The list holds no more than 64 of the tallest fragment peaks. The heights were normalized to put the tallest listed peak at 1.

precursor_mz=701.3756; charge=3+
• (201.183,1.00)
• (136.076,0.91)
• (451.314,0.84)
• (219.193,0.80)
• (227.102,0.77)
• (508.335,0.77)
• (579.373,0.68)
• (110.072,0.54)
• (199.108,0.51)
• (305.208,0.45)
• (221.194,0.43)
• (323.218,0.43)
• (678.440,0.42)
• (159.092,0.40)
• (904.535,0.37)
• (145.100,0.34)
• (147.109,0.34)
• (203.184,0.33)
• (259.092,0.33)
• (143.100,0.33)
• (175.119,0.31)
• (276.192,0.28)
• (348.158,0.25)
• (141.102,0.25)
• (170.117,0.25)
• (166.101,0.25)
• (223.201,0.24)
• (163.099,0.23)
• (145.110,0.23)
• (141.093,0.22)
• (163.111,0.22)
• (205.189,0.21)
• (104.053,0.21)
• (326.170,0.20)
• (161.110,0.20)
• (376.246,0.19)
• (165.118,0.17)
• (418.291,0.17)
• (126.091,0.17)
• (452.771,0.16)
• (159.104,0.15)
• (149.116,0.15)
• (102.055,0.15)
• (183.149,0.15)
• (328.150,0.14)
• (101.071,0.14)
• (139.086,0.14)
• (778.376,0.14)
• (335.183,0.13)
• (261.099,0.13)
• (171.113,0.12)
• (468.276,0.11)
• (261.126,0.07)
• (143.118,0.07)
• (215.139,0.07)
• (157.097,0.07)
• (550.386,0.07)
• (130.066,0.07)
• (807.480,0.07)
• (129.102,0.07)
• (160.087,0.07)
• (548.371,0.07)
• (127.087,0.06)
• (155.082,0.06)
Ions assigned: 451.314 (y_1 +K(itraq8)) | 508.335 (y_2 +G) | 579.373 (y_3 +A) | 678.440 (y_4 +V) | 807.480 (y_5 +E) | 904.535 (y_6 +P) | 452.771 (y_6++) | 348.158 (b_3 +ISM(ox)) | 468.276 (b_5-CH4SO) | 326.170 (internal-PEV) | 328.150 (internal-TPE) | 102.055 (immonium E) | 104.053 (immonium M) | 136.076 (immonium Y) | 305.208 (whole tag)
Suggested sequence: ISM(ox)LATMGYITPEVAGK(itraq8) (more likely than not, 80%); else ISMLATM(ox)GYITPEVAGK(itraq8) (less likely, 5%)
Positional isomers that this scan does not fully resolve.

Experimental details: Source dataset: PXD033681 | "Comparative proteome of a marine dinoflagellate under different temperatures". Biological source: Prorocentrum donghaiense. The study asks how temperature changes the proteome of the marine dinoflagellate Prorocentrum donghaiense. Cultures were acclimated semi-continuously at 19, 22, 25 and 28 °C, and two biological replicates per temperature were combined in one iTRAQ 8-plex set that was fractionated before LC-MS/MS. Sample details: material: cells; medium: K medium in filtered seawater (30 psu); itraq mix: 19, 22, 25 and 28 °C, two biological replicates each. Cleavage enzyme: trypsin. Fragmentation was carried out by HCD, with Q Exactive as the instrument.